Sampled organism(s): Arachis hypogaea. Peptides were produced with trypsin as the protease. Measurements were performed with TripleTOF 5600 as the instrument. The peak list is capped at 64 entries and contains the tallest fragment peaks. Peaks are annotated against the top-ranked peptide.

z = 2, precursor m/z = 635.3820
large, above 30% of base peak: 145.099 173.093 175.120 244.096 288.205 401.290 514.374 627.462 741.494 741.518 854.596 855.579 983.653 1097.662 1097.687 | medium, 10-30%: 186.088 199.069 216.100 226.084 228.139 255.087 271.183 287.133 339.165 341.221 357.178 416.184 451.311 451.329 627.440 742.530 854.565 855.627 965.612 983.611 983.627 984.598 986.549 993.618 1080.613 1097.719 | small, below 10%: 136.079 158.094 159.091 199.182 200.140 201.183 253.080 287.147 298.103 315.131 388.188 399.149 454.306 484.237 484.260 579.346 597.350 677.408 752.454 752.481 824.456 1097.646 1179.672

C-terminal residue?
Arginine, R.

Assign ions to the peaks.
y1: 175.120
y2: 288.205
y3: 401.290
y4: 514.374
y5: 627.462
y6: 741.494
y7: 854.596
y8: 983.627
y9: 1097.662
b2: 173.093
b3: 287.133
b4: 416.184
y1-NH3: 158.094
y2-NH3: 271.183
y8-H2O: 965.612
b4-NH3: 399.149
a2: 145.099
a4: 388.188
AN internal: 186.088
NE-CO internal: 216.100
NE-H2O internal: 226.084
NE internal: 244.096
ANE internal: 315.131
NEL-H2O internal: 339.165
LNL internal: 341.221
NEL internal: 357.178
LNLL internal: 454.306

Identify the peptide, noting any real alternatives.
TANELNLLILR (firm, 99%)